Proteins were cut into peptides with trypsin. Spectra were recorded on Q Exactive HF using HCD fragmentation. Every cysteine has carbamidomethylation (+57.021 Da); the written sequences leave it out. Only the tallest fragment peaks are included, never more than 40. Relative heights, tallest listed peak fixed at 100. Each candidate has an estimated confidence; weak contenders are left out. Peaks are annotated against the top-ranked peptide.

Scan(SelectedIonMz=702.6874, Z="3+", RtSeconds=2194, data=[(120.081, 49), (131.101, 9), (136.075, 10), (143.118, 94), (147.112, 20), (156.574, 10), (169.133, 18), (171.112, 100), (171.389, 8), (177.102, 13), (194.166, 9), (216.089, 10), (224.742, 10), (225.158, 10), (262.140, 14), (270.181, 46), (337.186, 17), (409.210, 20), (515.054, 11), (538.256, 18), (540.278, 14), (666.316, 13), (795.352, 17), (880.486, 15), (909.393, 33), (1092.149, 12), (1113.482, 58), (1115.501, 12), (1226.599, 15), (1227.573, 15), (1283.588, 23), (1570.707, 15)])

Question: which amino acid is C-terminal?
Lysine, written K.

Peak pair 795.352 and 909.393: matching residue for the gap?
The match is asparagine (N): gap 114.041, residue mass 114.043.

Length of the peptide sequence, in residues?
Number of residues: 20.

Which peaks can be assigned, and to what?
- b(2), 171.112
- a(2), 143.118
- y(9), 1113.482
- F immonium, 120.081
- b(3), 270.181
- y(7), 909.393
- y(11), 1283.588
- y(3), 409.210
- y(1), 147.112
- y(4), 538.256
- y(6), 795.352
- b(10), 880.486
- y(2), 262.140
- internal-PVGTQG, 540.278
- y(5), 666.316

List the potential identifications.
AVVAPVGTQGLGFNEQEFDK
Confidence: 99%

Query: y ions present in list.
y1, y2, y3, y4, y5, y6, y7, y9 and y11.